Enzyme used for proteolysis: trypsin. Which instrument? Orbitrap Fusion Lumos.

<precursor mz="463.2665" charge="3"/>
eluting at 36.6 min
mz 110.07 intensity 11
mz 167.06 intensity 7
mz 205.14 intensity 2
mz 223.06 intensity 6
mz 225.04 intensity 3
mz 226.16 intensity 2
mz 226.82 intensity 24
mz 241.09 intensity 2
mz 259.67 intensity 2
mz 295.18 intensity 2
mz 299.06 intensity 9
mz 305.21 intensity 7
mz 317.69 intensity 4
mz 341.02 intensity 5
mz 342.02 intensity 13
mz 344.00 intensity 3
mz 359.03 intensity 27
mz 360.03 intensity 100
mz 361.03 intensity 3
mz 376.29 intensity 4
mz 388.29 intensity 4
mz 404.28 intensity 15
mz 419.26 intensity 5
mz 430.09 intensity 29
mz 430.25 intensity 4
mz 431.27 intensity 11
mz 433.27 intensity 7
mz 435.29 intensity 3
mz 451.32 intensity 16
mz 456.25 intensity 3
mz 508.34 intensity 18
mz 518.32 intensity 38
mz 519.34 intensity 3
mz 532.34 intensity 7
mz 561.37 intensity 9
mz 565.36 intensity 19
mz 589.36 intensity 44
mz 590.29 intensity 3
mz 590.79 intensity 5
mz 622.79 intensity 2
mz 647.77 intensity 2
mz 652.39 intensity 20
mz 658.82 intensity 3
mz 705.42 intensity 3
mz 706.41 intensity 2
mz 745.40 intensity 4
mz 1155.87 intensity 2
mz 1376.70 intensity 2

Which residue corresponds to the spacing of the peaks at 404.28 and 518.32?
A gap of 114.04 fits asparagine (N), residue mass 114.04.

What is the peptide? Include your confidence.
[TMTpro]-VNAM[Oxidation]SGGK[TMTpro]
P(correct): 0.99
Next best: none close

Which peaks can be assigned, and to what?
451.32 -> y1+ | 226.16 -> y1++ | 508.34 -> y2+ | 565.36 -> y3+ | 652.39 -> y4+ | 404.28 -> b1+ | 518.32 -> b2+ | 589.36 -> b3+ | 317.69 -> y4-H2O++ | 376.29 -> a1+ | 561.37 -> a3+ | 305.21 -> whole tag